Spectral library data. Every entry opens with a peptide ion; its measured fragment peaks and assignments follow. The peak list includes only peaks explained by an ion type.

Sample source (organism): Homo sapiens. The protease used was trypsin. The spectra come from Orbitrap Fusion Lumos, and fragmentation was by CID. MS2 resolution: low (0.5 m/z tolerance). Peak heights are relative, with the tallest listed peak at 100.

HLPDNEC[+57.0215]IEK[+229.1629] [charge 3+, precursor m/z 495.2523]
[309.71, 13] y3++
[353.72, 10] b6++
[376.35, 44] y1
[377.36, 2] y1 isotope
[389.80, 16] y4++
[433.77, 36] b7++
[454.31, 4] y5++
[505.35, 100] y2
[506.39, 4] y2 isotope
[554.88, 40] b9++
[577.31, 3] b5
[600.42, 2] y3-H2O
[618.47, 21] y3
[619.48, 2] y3 isotope
[706.39, 12] b6
[707.44, 1] b6 isotope
[778.54, 2] y4
[866.42, 23] b7
[867.39, 1] b7 isotope
[979.53, 5] b8
Probability correct: 99%

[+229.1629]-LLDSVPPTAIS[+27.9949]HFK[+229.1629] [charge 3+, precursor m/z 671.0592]
[343.21, 7] b1
[376.31, 35] y1
[377.30, 8] y1 isotope
[456.38, 6] b2
[523.44, 38] y2
[524.45, 16] y2 isotope
[571.42, 25] b3
[627.87, 53] y9++
[658.35, 19] b4
[660.41, 25] y3
[661.47, 10] y3 isotope
[721.30, 21] y11++
[729.50, 15] a5
[739.59, 15] b5-H2O
[757.53, 100] b5
[758.51, 54] b5 isotope
[775.45, 19] y4
[854.62, 11] b6
[888.51, 9] y5
[959.60, 5] y6
[1157.68, 5] y8
Probability correct: 90%

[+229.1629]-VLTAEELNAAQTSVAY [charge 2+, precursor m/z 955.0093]
[540.31, 10] y5
[668.39, 25] y6
[739.50, 40] y7
[743.57, 16] b5
[855.56, 53] b6-NH3
[872.45, 17] b6
[924.51, 55] y9
[925.55, 6] y9 isotope
[985.70, 51] b7
[1099.69, 37] b8
[1170.72, 100] b9
[1241.74, 95] b10
[1369.75, 51] b11
[1470.87, 19] b12
[1557.87, 10] b13
Probability correct: 99%